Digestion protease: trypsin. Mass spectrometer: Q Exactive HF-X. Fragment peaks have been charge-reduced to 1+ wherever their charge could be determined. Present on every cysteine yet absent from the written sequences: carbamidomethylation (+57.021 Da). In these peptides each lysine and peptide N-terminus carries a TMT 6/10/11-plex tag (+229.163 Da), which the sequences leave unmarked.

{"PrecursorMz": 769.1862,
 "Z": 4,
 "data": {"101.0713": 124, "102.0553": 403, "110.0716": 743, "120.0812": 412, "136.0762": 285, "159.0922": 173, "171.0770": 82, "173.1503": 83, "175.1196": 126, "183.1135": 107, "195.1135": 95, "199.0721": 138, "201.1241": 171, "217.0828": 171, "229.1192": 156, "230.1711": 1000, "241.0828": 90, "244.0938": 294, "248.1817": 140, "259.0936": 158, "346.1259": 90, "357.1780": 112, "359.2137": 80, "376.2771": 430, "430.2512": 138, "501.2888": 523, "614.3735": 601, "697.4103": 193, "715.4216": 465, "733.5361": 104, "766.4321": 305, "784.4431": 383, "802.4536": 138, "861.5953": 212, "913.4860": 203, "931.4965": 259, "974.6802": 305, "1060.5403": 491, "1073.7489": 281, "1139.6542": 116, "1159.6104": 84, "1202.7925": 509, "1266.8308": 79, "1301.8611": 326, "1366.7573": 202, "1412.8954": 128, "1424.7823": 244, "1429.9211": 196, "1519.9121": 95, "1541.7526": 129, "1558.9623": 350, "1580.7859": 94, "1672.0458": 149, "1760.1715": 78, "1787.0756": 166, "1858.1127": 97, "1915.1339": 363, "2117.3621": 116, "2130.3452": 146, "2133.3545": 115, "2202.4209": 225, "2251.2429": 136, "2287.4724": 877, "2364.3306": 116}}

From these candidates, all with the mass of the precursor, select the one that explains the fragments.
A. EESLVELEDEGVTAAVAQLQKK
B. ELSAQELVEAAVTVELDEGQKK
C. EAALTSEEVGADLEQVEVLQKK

EAALTSEEVGADLEQVEVLQKK, option C. b and y ions with a match: 6 for A, 4 for B and 22 for C.

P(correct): 99%
Fragment annotation: {"imm(Q)": 101.0713, "imm(E)": 102.0553, "int(SE-H2O)": 199.0721, "int(EV-CO)": 201.1241, "int(SE)": 217.0828, "int(EV)": 229.1192, "intact tag": 230.1711, "int(EE-H2O)": 241.0828, "int(GAD)": 244.0938, "int(EE)": 259.0936, "int(SEE)": 346.1259, "int(EQV)": 357.1780, "b1": 359.2137, "y1": 376.2771, "b2": 430.2512, "b3": 501.2888, "b4": 614.3735, "b5-H2O": 697.4103, "b5": 715.4216, "y2": 733.5361, "b6-H2O": 784.4431, "b6": 802.4536, "y3": 861.5953, "b7-H2O": 913.4860, "b7": 931.4965, "y4": 974.6802, "b8": 1060.5403, "y5": 1073.7489, "b9": 1159.6104, "y6": 1202.7925, "y7": 1301.8611, "y8-NH3": 1412.8954, "y8": 1429.9211, "y9": 1558.9623, "y10": 1672.0458, "y11": 1787.0756, "y12": 1858.1127, "y13": 1915.1339}